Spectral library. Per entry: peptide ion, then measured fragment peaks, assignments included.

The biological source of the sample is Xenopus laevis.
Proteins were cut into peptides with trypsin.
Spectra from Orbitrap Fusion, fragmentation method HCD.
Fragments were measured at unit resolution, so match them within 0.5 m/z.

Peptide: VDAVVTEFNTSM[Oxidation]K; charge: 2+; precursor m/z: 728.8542
#1 129.1,61 = y1-H2O
#2 130.1,35
#3 136.0,32
#4 147.0,38 = y1
#5 169.1,33
#6 171.1,25
#7 215.0,40 = b2
#8 216.1,23
#9 226.2,21
#10 244.1,31
#11 286.1,100 = b3
#12 299.1,27
#13 329.2,23
#14 339.2,19
#15 342.0,14
#16 357.1,33 = a4
#17 368.6,14
#18 385.2,42 = b4
#19 425.2,13
#20 428.1,16
#21 430.7,15
#22 442.1,12
#23 468.2,13
#24 482.1,15 = y4
#25 529.1,22
#26 536.4,15
#27 571.3,22
#28 584.1,22
#29 596.1,17 = y5
#30 597.1,27
#31 638.3,20
#32 643.3,25
#33 655.7,17
#34 660.3,15
#35 669.6,15
#36 679.2,16 = y12++
#37 701.2,25
#38 720.7,30
#39 743.2,29 = y6
#40 821.7,20
#41 827.0,18
#42 854.5,18
#43 872.2,29 = y7
#44 878.0,22
#45 886.4,19
#46 904.3,18
#47 909.3,29
#48 973.3,68 = y8
#49 974.3,24 = y8 isotope
#50 975.3,29 = b9
#51 984.4,23
#52 1007.2,20
#53 1008.4,45
#54 1072.3,49 = y9
#55 1073.3,25 = y9 isotope
#56 1087.4,17
#57 1089.3,30
#58 1141.6,21
#59 1142.6,18
#60 1143.5,12
#61 1160.4,41
#62 1161.4,12
#63 1179.3,13
#64 1221.9,13
Estimated confidence: 0.99

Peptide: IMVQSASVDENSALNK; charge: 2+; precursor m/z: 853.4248
#1 129.1,28 = y1-H2O
#2 169.1,47
#3 175.8,13
#4 216.1,24
#5 217.1,79 = a2
#6 226.1,26
#7 228.2,44
#8 245.1,100 = b2
#9 246.0,26
#10 339.1,15
#11 344.1,26 = b3
#12 368.8,18
#13 374.2,20 = y3
#14 385.2,14
#15 418.2,17
#16 445.2,29 = y4
#17 448.2,23
#18 472.1,17 = b4
#19 472.9,17
#20 499.0,24
#21 517.1,18
#22 531.0,16
#23 532.1,15
#24 577.6,19
#25 588.4,16
#26 594.3,13
#27 601.6,15
#28 604.1,13
#29 616.8,15
#30 625.7,29
#31 646.3,41 = y6
#32 673.0,21
#33 712.3,16
#34 726.6,15
#35 740.1,12
#36 775.3,34 = y7
#37 789.3,13
#38 798.5,14
#39 825.4,41
#40 844.4,31 = precursor-H2O++
#41 890.4,49 = y8
#42 946.0,17
#43 973.5,14
#44 975.9,26
#45 987.9,12
#46 989.2,20
#47 990.3,30
#48 1011.4,16
#49 1017.0,17
#50 1034.3,15
#51 1059.5,18
#52 1076.4,80 = y10
#53 1077.5,40 = y10 isotope
#54 1147.5,28 = y11
#55 1148.4,21 = y11 isotope
#56 1216.4,22
#57 1234.5,88 = y12
#58 1235.4,96
#59 1327.4,16
#60 1345.4,19
#61 1346.6,25
#62 1362.5,26 = y13
#63 1461.5,18
#64 1462.5,14
Estimated confidence: 0.99

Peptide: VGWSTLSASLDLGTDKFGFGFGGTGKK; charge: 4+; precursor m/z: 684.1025
#1 129.1,43 = a2 or y1-H2O
#2 130.0,22
#3 136.1,21
#4 159.0,81 = immonium W
#5 173.1,21
#6 187.1,58
#7 201.1,22
#8 215.0,30
#9 221.1,15
#10 225.0,13
#11 244.1,45
#12 295.1,13
#13 341.0,20
#14 342.2,17
#15 343.1,14
#16 355.1,39
#17 357.3,17
#18 358.9,27
#19 402.0,12
#20 414.3,14
#21 429.0,78
#22 470.2,11
#23 474.3,14
#24 490.1,12 = y5
#25 507.7,12
#26 513.4,10
#27 514.3,16
#28 547.2,43 = y6
#29 548.3,13 = y6 isotope
#30 591.3,11
#31 611.7,17
#32 617.2,19
#33 644.4,19 = b13++
#34 667.3,22
#35 751.3,26 = y8
#36 752.4,100 = y15++ or b15++
#37 753.2,44
#38 775.4,15
#39 782.5,15
#40 786.4,15
#41 809.0,54 = y16++
#42 809.9,33
#43 834.3,25
#44 866.8,71 = y17++
#45 871.3,26 = b9-H2O
#46 889.9,24 = b17++
#47 922.6,24
#48 924.1,27
#49 955.4,36 = y10
#50 957.5,28 = y19-H2O++
#51 960.4,32
#52 966.6,60 = y19++
#53 1002.1,39 = y20++
#54 1002.8,14
#55 1036.8,17
#56 1045.6,60 = y21++
#57 1046.4,37
#58 1084.3,12
#59 1102.2,61 = y22++
#60 1103.2,33
#61 1107.7,14
#62 1152.8,14 = y23++
#63 1153.7,14
#64 1196.6,20 = y24++
Estimated confidence: 0.99

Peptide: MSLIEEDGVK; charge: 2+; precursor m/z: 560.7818
#1 129.1,73 = y1-H2O
#2 147.1,30 = y1
#3 157.1,30
#4 185.1,52
#5 191.0,44 = a2
#6 199.1,27
#7 201.0,43 = b2-H2O
#8 213.1,50
#9 214.1,18
#10 219.1,43 = b2
#11 242.2,15
#12 285.2,18 = y3-H2O
#13 302.1,22
#14 303.1,47 = y3
#15 314.0,75 = b3-H2O
#16 319.1,21
#17 332.1,21 = b3
#18 356.1,16
#19 405.3,31
#20 418.2,26 = y4
#21 432.1,31
#22 454.7,19
#23 487.2,12
#24 496.6,13
#25 502.2,13
#26 527.6,12
#27 542.2,16
#28 547.2,32 = y5
#29 615.1,10
#30 655.1,10
#31 658.2,14 = y6-H2O
#32 676.2,93 = y6
#33 677.2,49 = y6 isotope
#34 698.0,21
#35 740.4,9
#36 745.3,22
#37 746.2,17
#38 753.0,11
#39 789.2,100 = y7
#40 790.3,56 = y7 isotope
#41 809.2,29
#42 810.2,16
#43 820.3,6
#44 844.3,6
#45 845.4,7
#46 855.5,12
#47 902.4,58 = y8
#48 903.3,40 = y8 isotope
#49 908.4,12
#50 989.4,68 = y9
#51 990.4,46 = y9 isotope
#52 991.2,9
#53 1000.3,7
#54 1007.3,4
#55 1009.4,3
#56 1019.4,4
#57 1040.7,3
#58 1041.5,3
#59 1109.4,3
#60 1117.4,1
#61 1120.5,3
#62 1121.7,2
#63 1123.6,2
#64 1129.5,1
Estimated confidence: 0.99

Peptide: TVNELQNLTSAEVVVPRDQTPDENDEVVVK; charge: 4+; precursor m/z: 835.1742
#1 129.2,23
#2 147.1,17 = y1
#3 159.1,15
#4 171.1,9
#5 173.1,32 = a2
#6 175.1,9
#7 201.0,28 = b2
#8 242.1,8
#9 243.1,6
#10 244.1,10
#11 246.1,10 = y2
#12 249.1,8
#13 345.2,8 = y3
#14 357.1,7
#15 371.3,8
#16 387.2,8
#17 400.2,7 = b7++
#18 440.2,8
#19 444.3,13 = y4
#20 457.3,7
#21 469.8,9
#22 532.7,8
#23 539.2,7 = b5-H2O
#24 573.1,15 = y5
#25 587.0,7
#26 599.1,6
#27 605.4,8
#28 649.4,8
#29 666.6,7
#30 686.0,9
#31 695.4,7
#32 699.0,7
#33 700.1,9
#34 748.4,18
#35 780.3,16
#36 795.8,11
#37 798.3,10
#38 799.3,16 = b7
#39 823.4,19
#40 871.0,62 = y15++
#41 871.8,19
#42 920.1,14
#43 920.7,16 = y16++
#44 921.4,20
#45 970.1,100 = y17++
#46 971.1,25
#47 988.0,14
#48 1019.2,14
#49 1020.1,39
#50 1020.9,14
#51 1083.8,12
#52 1084.6,19
#53 1085.5,12
#54 1119.7,11 = y20++
#55 1152.0,11
#56 1154.7,9
#57 1162.8,16
#58 1163.7,28
#59 1164.4,18
#60 1211.5,7
#61 1213.8,16 = y22++
#62 1214.7,7
#63 1245.4,10
#64 1309.7,6
Estimated confidence: 0.99

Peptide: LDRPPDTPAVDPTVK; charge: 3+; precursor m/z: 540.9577
#1 129.1,39 = y1-H2O
#2 130.1,27
#3 141.1,16
#4 147.2,34 = y1
#5 169.0,20
#6 175.1,18
#7 213.1,13
#8 228.1,15 = y2-H2O
#9 240.1,12
#10 246.1,11 = y2
#11 251.1,11
#12 280.2,12 = y5++
#13 347.4,18 = y3 or b6++
#14 355.2,14
#15 356.2,15 = y7-H2O++
#16 383.1,26
#17 385.1,21 = b3
#18 398.2,13 = b7++
#19 406.1,27
#20 413.8,73 = y8++
#21 437.5,19
#22 444.2,100 = y4
#23 445.2,31 = y4 isotope
#24 446.4,20
#25 534.3,96
#26 559.3,26 = y5
#27 567.3,22
#28 581.2,17
#29 658.3,36 = y6
#30 659.3,21
#31 681.4,38
#32 682.2,20
#33 694.2,91 = b6
#34 695.2,35 = b6 isotope
#35 729.3,40 = y7
#36 730.2,18 = y7 isotope
#37 745.6,18 = y14-H2O++ or y14-NH3++
#38 751.2,32
#39 777.3,21 = b7-H2O
#40 795.2,56 = b7
#41 801.3,7
#42 809.3,7 = y8-NH3
#43 826.4,43 = y8
#44 827.3,14 = y8 isotope
#45 828.2,6
#46 865.3,6
#47 909.6,4 = y9-H2O
#48 911.2,4
#49 935.3,6
#50 963.2,7 = b9
#51 964.3,7
#52 977.3,6
#53 1012.3,5
#54 1020.5,4
#55 1055.6,4
#56 1065.4,4
#57 1082.4,4
#58 1083.5,5
#59 1117.4,3
#60 1140.3,2
#61 1159.5,3 = b11-H2O
#62 1198.7,2
#63 1289.6,2
#64 1526.6,2
Estimated confidence: 0.99